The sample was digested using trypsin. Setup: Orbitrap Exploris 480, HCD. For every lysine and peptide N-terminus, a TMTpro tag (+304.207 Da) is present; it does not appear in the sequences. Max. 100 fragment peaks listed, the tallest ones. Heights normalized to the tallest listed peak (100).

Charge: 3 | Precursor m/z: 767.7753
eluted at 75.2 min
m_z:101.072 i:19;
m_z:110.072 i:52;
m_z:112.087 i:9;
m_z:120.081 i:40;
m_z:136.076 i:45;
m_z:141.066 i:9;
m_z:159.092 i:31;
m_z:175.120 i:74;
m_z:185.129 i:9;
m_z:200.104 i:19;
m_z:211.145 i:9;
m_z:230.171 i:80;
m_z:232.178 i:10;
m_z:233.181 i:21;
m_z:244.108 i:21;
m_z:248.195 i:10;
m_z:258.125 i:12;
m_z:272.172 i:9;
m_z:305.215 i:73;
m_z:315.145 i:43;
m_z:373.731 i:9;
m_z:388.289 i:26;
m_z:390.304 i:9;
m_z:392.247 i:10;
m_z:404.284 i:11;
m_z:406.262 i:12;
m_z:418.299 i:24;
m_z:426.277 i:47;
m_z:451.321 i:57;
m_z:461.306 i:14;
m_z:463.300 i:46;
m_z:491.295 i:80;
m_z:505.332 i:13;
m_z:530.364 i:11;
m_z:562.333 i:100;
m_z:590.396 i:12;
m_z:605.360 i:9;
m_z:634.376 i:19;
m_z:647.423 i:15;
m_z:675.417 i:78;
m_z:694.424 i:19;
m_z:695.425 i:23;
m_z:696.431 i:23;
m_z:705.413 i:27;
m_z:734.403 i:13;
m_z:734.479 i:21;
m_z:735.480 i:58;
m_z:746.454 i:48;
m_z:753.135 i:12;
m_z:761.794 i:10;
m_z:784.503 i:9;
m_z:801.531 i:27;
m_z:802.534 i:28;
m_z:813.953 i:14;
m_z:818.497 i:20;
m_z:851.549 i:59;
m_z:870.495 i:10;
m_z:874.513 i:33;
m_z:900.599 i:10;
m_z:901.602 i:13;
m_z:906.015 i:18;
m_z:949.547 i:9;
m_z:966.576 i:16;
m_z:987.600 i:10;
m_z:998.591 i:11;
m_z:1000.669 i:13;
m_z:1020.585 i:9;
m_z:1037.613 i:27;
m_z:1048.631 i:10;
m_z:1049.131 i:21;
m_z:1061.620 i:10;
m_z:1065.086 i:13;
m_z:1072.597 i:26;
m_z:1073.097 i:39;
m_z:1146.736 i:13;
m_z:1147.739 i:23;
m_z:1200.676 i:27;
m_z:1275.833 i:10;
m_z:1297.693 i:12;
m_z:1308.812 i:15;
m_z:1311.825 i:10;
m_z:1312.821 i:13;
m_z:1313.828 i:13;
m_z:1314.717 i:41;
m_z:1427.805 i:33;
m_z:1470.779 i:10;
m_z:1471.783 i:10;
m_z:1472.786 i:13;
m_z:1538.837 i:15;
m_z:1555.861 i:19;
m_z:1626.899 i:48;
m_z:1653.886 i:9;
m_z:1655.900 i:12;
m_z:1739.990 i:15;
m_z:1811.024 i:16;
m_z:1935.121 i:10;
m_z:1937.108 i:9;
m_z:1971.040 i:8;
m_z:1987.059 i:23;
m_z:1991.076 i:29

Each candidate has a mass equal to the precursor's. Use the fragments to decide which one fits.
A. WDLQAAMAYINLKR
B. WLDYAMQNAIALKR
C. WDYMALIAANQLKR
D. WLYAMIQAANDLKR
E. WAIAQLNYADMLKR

E

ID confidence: very strong
Peak labels:
immonium Q: 101.072
immonium R-NH3: 112.087
immonium Y: 136.076
immonium W: 159.092
y1: 175.120
internal-AI: 185.129
internal-AQ: 200.104
intact tag: 305.215
y4^2: 426.277
a1: 463.300
b1: 491.295
b2: 562.333
y2-NH3: 590.396
a3: 647.423
b3: 675.417
b4: 746.454
y11^2: 813.953
y4: 851.549
y12^2: 870.495
b5: 874.513
y13^2: 906.015
y5-NH3: 949.547
y5: 966.576
b6: 987.600
y6-NH3: 1020.585
y6: 1037.613
y7: 1200.676
y8-NH3: 1297.693
y8: 1314.717
y9: 1427.805
y10-NH3: 1538.837
y10: 1555.861
y11: 1626.899
y12: 1739.990
y13: 1811.024